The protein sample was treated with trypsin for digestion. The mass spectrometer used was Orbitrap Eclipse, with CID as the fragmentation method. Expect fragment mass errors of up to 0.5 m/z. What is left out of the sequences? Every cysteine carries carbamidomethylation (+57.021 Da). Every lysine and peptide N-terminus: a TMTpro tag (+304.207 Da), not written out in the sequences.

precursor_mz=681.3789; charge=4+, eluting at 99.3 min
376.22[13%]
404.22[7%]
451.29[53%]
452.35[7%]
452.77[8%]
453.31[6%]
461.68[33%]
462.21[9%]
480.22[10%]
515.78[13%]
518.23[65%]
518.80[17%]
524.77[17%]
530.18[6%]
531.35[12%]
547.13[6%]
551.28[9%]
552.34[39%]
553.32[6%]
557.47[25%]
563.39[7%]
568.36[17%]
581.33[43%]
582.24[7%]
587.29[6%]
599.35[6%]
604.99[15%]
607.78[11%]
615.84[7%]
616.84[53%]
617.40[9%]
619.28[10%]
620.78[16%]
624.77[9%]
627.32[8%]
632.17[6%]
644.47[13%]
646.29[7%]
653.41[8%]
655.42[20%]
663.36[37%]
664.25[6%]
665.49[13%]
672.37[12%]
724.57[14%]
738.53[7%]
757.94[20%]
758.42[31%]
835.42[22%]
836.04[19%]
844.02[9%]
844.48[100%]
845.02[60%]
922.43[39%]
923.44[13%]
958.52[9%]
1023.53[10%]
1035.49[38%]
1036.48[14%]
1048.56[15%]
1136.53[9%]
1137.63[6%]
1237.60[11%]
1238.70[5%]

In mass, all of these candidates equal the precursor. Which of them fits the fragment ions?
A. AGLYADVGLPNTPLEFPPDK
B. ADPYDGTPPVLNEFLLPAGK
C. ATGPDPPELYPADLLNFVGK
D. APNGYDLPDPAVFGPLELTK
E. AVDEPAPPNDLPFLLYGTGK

Option D.

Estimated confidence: high
Assignments:
m/z 451.29: y1 +K
m/z 552.34: y2 +T
m/z 665.49: y3 +L
m/z 531.35: y7^2
m/z 604.99: y8^2 +F
m/z 738.53: y11^2 +PAV
m/z 844.48: y13^2 +PD
m/z 958.52: y15^2 +DL
m/z 376.22: b1 +A
m/z 587.29: b3 +PN
m/z 644.47: b4 +G
m/z 922.43: b6 +YD
m/z 1035.49: b7 +L
m/z 757.94: b12^2
m/z 1136.53: b19^2
m/z 627.32: b4-NH3
m/z 452.35: y1 13C
m/z 553.32: y2 13C
m/z 923.44: b6 13C
m/z 1036.48: b7 13C